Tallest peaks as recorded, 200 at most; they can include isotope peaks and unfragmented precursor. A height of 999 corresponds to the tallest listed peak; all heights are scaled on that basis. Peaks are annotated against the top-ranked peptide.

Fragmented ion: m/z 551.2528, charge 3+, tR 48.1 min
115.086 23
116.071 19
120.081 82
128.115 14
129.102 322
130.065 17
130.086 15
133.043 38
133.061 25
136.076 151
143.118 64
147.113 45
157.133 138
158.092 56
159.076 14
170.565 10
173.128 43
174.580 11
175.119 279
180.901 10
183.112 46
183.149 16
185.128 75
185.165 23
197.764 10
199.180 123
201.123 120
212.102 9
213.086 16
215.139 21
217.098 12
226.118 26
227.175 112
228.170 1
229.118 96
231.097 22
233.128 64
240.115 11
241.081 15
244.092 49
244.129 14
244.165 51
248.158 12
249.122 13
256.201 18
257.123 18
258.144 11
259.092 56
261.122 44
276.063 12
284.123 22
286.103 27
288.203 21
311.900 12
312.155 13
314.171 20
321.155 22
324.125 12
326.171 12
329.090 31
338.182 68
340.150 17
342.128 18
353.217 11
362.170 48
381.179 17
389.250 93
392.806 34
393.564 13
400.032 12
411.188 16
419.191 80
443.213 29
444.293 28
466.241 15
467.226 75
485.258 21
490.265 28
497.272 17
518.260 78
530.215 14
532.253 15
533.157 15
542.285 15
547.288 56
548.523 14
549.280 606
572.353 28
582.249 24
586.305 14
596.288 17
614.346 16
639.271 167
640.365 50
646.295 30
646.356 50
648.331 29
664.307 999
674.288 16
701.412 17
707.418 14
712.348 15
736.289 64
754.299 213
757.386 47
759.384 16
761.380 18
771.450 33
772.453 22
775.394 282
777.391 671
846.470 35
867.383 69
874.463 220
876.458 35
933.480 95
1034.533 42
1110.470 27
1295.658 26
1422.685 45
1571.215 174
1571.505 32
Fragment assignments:
  136.076 Imm-Y
  157.133 a2
  158.092 y1-NH3
  175.119 y1
  185.128 b2
  314.171 b3
  321.155 y2-NH3
  338.182 y2
  443.213 b4
  467.226 y3
  542.285 b5
  582.249 y4
  639.271 y5
  736.289 y6-H2O
  754.299 y6
  867.383 y7
  1110.470 y9
Proposed sequence: AIEEVDQLDGDEYR (firm, 99%)
PTMs: none
Precursor mass error: -0.4 ppm
Intensity explained: 19%
Bonds covered: 11 of 13
Protein match: Putative titin (G4V6G9)
Protein's organism: Schistosoma mansoni
Measured neutral mass: 1650.737 Da
Residues whose order the peaks leave open: A1-I2, D6-Q7
Likely co-fragmented peptide: LDKPYTGVIDC(+57.02)TLR (3+), giving b2 229.118, y2 288.203, y3 389.250, y4 549.280, y5 664.307, b7 775.394, y6 777.391, b8 874.463, y7 876.458, y8 933.480, y9 1034.533

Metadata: The biological material was derived from Schistosoma mansoni. Recorded for this sample: material: esophageal fragment of adult worm; time: adult, 45 days after mouse infection. The protease used was trypsin. Spectra were acquired on Q Exactive HF.